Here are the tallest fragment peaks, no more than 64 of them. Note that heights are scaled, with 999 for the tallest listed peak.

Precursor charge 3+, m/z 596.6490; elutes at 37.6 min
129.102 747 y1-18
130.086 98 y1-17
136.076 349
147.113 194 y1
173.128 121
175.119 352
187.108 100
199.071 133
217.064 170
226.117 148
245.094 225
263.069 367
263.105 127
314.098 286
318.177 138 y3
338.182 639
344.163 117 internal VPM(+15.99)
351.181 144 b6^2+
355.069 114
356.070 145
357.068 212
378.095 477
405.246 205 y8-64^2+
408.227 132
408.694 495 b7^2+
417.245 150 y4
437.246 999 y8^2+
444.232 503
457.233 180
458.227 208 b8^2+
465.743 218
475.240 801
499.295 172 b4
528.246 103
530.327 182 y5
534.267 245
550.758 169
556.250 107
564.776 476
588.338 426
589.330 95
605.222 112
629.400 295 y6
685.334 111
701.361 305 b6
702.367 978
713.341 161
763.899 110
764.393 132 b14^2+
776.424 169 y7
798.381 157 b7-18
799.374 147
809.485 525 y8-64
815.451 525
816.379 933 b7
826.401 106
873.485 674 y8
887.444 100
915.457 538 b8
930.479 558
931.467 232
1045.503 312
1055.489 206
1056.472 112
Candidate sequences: {"RVKDSDDVPM(+15.99)VLVGNK": 0.99}
Formula: C75H130N22O26S | Calculated mass: 1786.9247 Da | Cleavages seen: 11 of 15 | Order not shown by the fragments: R1-D4, S5-D6
Probable co-eluting peptide: M(+15.99)DDLNLHYR (2+), giving 175.119 is y1, 263.069 is b2, 338.182 is y2, 378.095 is b3, 475.240 is y3, 605.222 is b5, 702.367 is y5, 815.451 is y6, 930.479 is y7, 1045.503 is y8

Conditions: Taxon: Mus musculus. Sample details: strain: NRAS-mutated mouse melanoma cells; material: cultured melanoma cells; medium: HAM F-12 with 10% fetal bovine serum; extract: anti-ARAF immunoprecipitation, on-bead tryptic digest. The proteins had been digested by trypsin. Instrument: Q Exactive HF-X (fragmentation by HCD).